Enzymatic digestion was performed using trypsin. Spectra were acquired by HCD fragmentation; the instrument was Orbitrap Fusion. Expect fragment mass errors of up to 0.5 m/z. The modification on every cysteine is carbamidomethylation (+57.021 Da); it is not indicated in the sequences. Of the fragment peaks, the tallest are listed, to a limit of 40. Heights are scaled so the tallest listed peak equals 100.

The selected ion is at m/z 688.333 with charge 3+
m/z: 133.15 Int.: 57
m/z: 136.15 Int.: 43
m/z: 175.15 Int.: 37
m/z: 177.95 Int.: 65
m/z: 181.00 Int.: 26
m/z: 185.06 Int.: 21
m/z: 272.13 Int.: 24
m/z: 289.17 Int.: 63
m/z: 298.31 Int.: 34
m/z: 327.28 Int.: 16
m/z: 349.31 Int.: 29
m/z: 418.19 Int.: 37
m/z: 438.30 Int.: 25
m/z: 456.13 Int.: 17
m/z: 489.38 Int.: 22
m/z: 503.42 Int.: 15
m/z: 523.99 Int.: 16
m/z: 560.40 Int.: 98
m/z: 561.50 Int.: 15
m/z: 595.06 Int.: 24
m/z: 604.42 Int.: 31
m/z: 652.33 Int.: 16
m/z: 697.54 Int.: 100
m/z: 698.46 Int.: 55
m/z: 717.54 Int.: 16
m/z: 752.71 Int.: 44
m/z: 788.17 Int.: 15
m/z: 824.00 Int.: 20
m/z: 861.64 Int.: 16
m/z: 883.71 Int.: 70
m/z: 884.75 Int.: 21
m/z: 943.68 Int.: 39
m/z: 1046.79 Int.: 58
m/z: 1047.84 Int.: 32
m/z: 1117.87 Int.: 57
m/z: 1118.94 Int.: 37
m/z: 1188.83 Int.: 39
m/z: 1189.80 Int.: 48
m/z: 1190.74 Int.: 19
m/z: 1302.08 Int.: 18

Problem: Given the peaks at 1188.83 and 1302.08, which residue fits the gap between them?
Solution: Taking the difference yields 113.25, in agreement with leucine or isoleucine (L/I), residue mass 113.08.

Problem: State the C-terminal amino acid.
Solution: R (arginine).

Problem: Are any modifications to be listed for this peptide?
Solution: Nope.

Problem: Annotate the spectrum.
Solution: [(133.15, "a1"), (136.15, "imm(Y)"), (175.15, "y1"), (289.17, "b2"), (349.31, "y6(2+)"), (418.19, "b3"), (438.30, "b8(2+)"), (489.38, "b4"), (503.42, "y4"), (523.99, "y8(2+)"), (560.40, "y5 or b5"), (595.06, "y10(2+)"), (697.54, "y6"), (698.46, "y6 13C"), (752.71, "y13(2+) or b13(2+)"), (788.17, "y14(2+)"), (883.71, "y7"), (884.75, "y7 13C"), (1046.79, "y8"), (1047.84, "y8 13C"), (1117.87, "y9"), (1118.94, "y9 13C"), (1188.83, "y10"), (1302.08, "y11")]

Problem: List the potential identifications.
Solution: CQEAATTIAAYWHGTQVR, probability 99%

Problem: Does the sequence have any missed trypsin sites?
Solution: No missed cleavages.

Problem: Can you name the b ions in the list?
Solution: b2, b3, b4 and b8.